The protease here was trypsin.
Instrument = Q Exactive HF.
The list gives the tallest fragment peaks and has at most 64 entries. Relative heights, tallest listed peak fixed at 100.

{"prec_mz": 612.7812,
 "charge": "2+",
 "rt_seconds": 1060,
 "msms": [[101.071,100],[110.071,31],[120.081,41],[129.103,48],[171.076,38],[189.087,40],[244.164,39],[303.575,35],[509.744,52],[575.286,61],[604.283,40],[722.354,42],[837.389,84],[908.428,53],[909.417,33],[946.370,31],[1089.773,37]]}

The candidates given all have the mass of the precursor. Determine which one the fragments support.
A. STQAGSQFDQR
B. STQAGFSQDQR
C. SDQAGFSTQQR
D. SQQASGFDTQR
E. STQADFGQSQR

E, sequence STQADFGQSQR.

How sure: very strong
Peak assignments: 101.071 is imm Q | 120.081 is imm F | 171.076 is b2-H2O | 189.087 is b2 | 509.744 is y9-H2O++ | 575.286 is y5 | 722.354 is y6 | 837.389 is y7 | 908.428 is y8